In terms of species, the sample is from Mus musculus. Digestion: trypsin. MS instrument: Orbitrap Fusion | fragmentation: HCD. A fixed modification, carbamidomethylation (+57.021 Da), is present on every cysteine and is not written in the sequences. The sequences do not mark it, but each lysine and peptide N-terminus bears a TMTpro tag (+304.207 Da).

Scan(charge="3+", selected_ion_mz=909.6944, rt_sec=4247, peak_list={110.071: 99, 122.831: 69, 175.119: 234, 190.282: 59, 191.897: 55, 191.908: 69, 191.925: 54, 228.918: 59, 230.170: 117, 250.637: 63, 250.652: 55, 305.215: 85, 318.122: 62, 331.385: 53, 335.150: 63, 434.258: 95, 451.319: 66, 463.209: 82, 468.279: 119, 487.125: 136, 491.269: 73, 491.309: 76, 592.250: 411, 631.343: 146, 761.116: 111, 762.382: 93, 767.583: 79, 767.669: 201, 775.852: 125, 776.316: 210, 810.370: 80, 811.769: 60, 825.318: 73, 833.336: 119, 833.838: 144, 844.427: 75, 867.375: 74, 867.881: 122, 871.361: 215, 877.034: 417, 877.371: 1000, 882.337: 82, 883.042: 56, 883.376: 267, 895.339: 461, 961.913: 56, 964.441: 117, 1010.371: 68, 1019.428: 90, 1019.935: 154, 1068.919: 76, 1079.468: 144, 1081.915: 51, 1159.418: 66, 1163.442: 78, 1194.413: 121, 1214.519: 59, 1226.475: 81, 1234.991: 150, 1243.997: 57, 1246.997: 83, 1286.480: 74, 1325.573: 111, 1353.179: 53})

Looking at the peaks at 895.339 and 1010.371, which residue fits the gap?
Gap 115.032: aspartate (D), residue mass 115.027.

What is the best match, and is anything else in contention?
YYMSDDISRDS(+79.97)DGMDEQCR (strong, 95%)

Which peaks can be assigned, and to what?
y1 = 175.119, intact tag = 305.215, y2-17 = 318.122, y2 = 335.150, y3 = 463.209, b1 = 468.279, y4 = 592.250, b2 = 631.343, b3 = 762.382, b10^2 = 775.852, b11-98^2 = 810.370, y14-98^2 = 833.336, y14-98^2 isotope = 833.838, b12-98^2 = 867.881, parent-98^3 = 877.034, parent-98^3 isotope = 877.371, y7 = 895.339, b14-98^2 = 961.913, b5 = 964.441, y8 = 1010.371, b15-98^2 = 1019.428, b15-98^2 isotope = 1019.935, b6 = 1079.468, y10-98 = 1194.413

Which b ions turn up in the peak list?
b1, b2, b3, b5, b6 and b10.

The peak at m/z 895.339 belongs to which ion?
The peak at m/z 895.339 is assigned to y7, which represents the last 7 residues (GMDEQCR), charge 1+.

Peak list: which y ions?
y1, y2, y3, y4, y7 and y8.

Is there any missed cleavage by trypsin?
It contains 1, located after R9.